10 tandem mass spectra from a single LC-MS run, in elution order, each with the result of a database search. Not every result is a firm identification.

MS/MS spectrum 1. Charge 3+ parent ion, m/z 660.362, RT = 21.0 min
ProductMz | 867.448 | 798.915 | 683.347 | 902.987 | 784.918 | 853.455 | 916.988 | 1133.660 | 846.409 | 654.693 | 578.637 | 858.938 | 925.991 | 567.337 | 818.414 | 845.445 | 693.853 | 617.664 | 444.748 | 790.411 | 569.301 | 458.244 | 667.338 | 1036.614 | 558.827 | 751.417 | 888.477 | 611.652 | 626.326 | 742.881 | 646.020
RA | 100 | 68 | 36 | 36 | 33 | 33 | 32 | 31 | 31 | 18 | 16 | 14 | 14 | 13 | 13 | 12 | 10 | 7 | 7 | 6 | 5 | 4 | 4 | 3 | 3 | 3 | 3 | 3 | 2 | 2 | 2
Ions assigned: {"y8": 1036.614, "y9": 1133.660, "y9 2+": 567.337, "b4": 458.244, "b6": 626.326, "b7": 683.347, "b8": 846.409, "b12 2+": 693.853, "b14 2+": 798.915, "b15 2+": 867.448, "b16 2+": 916.988, "y9-NH3 2+": 558.827, "y16-H2O 2+": 902.987, "b14-NH3 2+": 790.411, "b15-NH3 2+": 858.938, "a8": 818.414, "precursor-NH3 3+": 654.693}
Likeliest peptide: RAETPAGYPC[+57.0215]IR[+14.0157]PIHVK
Probability: 0.85
Mods: carbamidomethylation on C10 and methylation on R12; Explained intensity: 75%; Bond coverage: 9 of 16; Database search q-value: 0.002; Observed mass: 1978.064 Da; Stretches of unproven order: R1-T4, P5-A6, C10-R12, P13-I14

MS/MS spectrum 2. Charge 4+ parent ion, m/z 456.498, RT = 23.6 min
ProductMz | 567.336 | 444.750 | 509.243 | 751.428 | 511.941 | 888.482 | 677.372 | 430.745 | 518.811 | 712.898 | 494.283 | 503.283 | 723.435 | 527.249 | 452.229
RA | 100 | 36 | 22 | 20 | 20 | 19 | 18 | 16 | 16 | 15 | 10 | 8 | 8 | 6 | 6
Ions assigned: {"y8 2+": 518.811, "y9 2+": 567.336, "y12 2+": 712.898, "b6": 527.249, "b6-H2O": 509.243, "internal-PC[+57.0215]IR[+14.0157]PI": 751.428}
Likeliest peptide: AETPAGYPC[+57.0215]IR[+14.0157]PIHVK
Probability: 0.35
Observed mass: 1821.963 Da

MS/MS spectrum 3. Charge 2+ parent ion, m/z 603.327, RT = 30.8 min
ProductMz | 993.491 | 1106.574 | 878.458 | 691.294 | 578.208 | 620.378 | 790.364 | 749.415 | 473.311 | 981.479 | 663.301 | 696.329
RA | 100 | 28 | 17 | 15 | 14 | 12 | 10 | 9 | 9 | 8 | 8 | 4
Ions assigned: -
Likeliest peptide: unidentified
Observed mass: 1204.639 Da

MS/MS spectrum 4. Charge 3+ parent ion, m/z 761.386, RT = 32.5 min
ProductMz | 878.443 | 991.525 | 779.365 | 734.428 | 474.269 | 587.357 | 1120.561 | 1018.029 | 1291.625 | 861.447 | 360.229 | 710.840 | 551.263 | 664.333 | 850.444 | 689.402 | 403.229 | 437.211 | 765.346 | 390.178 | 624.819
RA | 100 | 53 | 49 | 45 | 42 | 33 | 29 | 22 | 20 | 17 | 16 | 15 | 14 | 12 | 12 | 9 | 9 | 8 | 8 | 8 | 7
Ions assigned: {"y6": 664.333, "y7": 779.365, "y7 2+": 390.178, "y8": 878.443, "y9": 991.525, "b10": 1291.625}
Likeliest peptide: LM[+15.9949]RYQ[+0.9840]HSMVKLVDFSPGEK
Probability: 0.30
Not ruled out: LMRYQHSM[+15.9949]VKLVDFSPGEK isolated at M+1 (confidence 0.20); LM[+15.9949]RYQHSMVKLVDFSPGEK isolated at M+1 (confidence 0.10)
Observed mass: 2281.136 Da

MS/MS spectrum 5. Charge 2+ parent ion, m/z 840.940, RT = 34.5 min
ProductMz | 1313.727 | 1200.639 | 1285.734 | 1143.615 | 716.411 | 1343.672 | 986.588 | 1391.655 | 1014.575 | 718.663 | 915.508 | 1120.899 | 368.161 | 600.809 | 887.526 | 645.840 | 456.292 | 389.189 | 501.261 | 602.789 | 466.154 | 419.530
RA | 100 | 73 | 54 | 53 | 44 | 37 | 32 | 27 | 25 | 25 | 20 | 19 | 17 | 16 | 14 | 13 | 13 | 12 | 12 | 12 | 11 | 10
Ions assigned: {"b8": 915.508, "b9": 1014.575, "b10": 1143.615, "b11": 1200.639, "b12": 1313.727, "a12": 1285.734}
Likeliest peptide: VINDRFGIVEGLM[+15.9949]TT
Probability: 0.85
Mods: oxidation on M13; Explained intensity: 51%; Bond coverage: 5 of 14; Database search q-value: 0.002; Observed mass: 1679.865 Da; Cleavage: one end was not made by the enzyme; Stretches of unproven order: V1-I8, M13-T15

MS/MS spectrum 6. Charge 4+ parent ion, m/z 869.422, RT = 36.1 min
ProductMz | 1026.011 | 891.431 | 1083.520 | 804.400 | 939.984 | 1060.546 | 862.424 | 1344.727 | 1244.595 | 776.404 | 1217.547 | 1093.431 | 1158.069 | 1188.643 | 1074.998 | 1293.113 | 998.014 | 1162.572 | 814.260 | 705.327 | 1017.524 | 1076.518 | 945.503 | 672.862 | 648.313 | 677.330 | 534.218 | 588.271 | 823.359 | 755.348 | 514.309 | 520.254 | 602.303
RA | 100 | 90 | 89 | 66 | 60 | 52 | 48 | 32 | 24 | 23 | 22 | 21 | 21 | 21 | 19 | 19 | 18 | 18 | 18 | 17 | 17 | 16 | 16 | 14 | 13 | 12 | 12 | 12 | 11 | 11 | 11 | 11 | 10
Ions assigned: {"y8": 945.503, "y9": 1060.546, "y10": 1188.643, "y12": 1344.727, "y12 2+": 672.862, "y17 2+": 939.984, "y19 2+": 1026.011, "y20 2+": 1083.520, "b4": 520.254, "b5": 648.313, "b6": 705.327, "b7": 804.400, "b8": 891.431, "y20-NH3 2+": 1074.998, "a7": 776.404, "internal-PSSFD": 534.218}
Likeliest peptide: TRDFQGVSPSSFDGN[+0.9840]GNYSIGVKDQGVFPEIR
Probability: 0.85
Mods: deamidation on N15; Explained intensity: 67%; Bond coverage: 12 of 31; Protein: Large ribosomal subunit protein uL5c (RPL5, O04603); Observed mass: 3473.659 Da; Stretches of unproven order: T1-F4, P9-F12, G14-N15, G16-I20, G21-V22, Q25-R32

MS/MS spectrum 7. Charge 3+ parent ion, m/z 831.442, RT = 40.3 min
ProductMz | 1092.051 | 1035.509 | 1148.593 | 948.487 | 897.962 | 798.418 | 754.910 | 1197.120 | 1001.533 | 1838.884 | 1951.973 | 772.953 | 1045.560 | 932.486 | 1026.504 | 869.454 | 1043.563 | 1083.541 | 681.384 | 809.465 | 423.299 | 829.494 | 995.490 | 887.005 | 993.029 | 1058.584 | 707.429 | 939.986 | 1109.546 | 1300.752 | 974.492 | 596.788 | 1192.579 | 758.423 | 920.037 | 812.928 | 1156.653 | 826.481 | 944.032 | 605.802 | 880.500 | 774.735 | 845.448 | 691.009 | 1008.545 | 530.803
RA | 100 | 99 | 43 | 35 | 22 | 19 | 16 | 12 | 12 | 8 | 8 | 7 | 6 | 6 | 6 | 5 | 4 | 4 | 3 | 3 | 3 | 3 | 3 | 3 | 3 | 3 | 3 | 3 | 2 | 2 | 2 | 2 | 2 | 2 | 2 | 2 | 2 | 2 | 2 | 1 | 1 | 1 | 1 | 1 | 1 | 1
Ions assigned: {"y7": 826.481, "y9 2+": 530.803, "y12 2+": 681.384, "y13 2+": 754.910, "y16 2+": 897.962, "y17 2+": 948.487, "y18 2+": 1035.509, "y19 2+": 1092.051, "y20 2+": 1148.593, "y21 2+": 1197.120, "y21 3+": 798.418, "b4": 423.299, "b8": 869.454, "y7-NH3": 809.465, "y8-NH3": 880.500, "y9-NH3": 1043.563, "y10-NH3": 1156.653, "y18-H2O 2+": 1026.504, "y19-NH3 2+": 1083.541}
Likeliest peptide: VPIIC[+71.0371]TGNDFSTLYAPLIRDGR
Probability: 0.90
Mods: propionamide on C5; Explained intensity: 81%; Bond coverage: 11 of 21; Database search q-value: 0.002; Observed mass: 2491.304 Da; Stretches of unproven order: G7-N8, S11-L13, Y14-A15, P16-R22

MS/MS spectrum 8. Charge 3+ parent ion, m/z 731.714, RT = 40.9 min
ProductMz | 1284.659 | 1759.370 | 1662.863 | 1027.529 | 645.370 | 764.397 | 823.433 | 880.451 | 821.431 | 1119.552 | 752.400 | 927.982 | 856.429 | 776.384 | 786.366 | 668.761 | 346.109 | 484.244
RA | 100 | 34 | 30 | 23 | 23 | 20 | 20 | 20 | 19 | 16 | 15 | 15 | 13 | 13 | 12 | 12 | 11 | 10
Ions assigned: {"b7": 752.400, "b8": 823.433, "b9": 880.451, "b10": 1027.529, "b13": 1284.659, "b15 2+": 764.397, "b5-H2O": 484.244}
Likeliest peptide: ATTDLLHAGFTGVKDIVGGYSA
Probability: 0.90
Mods: none; Explained intensity: 51%; Bond coverage: 6 of 21; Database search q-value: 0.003; Observed mass: 2192.120 Da; Cleavage: one end was not made by the enzyme; Stretches of unproven order: A1-H7, T11-V13, K14-D15, I16-A22

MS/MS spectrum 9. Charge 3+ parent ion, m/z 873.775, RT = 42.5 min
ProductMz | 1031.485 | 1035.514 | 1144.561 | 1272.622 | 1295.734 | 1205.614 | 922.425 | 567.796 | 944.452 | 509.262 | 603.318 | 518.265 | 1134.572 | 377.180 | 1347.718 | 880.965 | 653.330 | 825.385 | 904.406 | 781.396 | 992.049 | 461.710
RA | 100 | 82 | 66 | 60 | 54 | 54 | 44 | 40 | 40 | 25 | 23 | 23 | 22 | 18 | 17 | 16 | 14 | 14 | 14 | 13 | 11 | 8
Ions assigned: {"y3": 377.180, "y5": 653.330, "y6": 781.396, "y7": 944.452, "y8": 1031.485, "y9": 1144.561, "y10": 1272.622, "b7": 922.425, "b7 2+": 461.710, "b8": 1035.514, "b8 2+": 518.265, "b9": 1134.572, "b9 2+": 567.796, "b10": 1205.614, "b10 2+": 603.318, "b12": 1347.718, "b7-H2O": 904.406, "b8-H2O 2+": 509.262}
Likeliest peptide: [+57.0215]-LRYTDESLVAAAQLSYQYISDR
Probability: 0.50
Not ruled out: LRYTDE[+57.0215]SLVAAAQLSYQYISDR (confidence 0.10); LRYTD[+57.0215]ESLVAAAQLSYQYISDR (confidence 0.10)
The doubt is over which residue is modified.
Observed mass: 2618.303 Da

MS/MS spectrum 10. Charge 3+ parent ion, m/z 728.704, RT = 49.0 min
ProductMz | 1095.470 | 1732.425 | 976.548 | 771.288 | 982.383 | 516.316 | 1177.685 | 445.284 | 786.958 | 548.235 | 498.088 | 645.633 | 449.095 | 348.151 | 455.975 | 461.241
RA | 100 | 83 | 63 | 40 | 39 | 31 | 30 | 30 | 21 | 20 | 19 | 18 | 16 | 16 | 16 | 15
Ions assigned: {"y4": 445.284, "y5": 516.316, "y9": 976.548, "b7": 771.288, "b9": 982.383, "b10": 1095.470, "internal-LAEF": 461.241}
Likeliest peptide: ISNPYGDPNILAEFIAGQLK and an aluminium ion in place of three protons (+23.958 Da), position not fixed by the fragments
Probability: 0.40
Observed mass: 2183.090 Da

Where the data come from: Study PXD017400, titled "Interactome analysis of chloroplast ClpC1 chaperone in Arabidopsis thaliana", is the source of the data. Species: Arabidopsis thaliana. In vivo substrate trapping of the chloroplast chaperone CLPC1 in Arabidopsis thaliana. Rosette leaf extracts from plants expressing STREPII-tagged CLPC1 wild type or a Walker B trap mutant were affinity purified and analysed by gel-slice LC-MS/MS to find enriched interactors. The sample: material: rosette leaf, StrepTactin affinity eluate. Proteolysis was carried out with trypsin. Spectrometer: Q Exactive.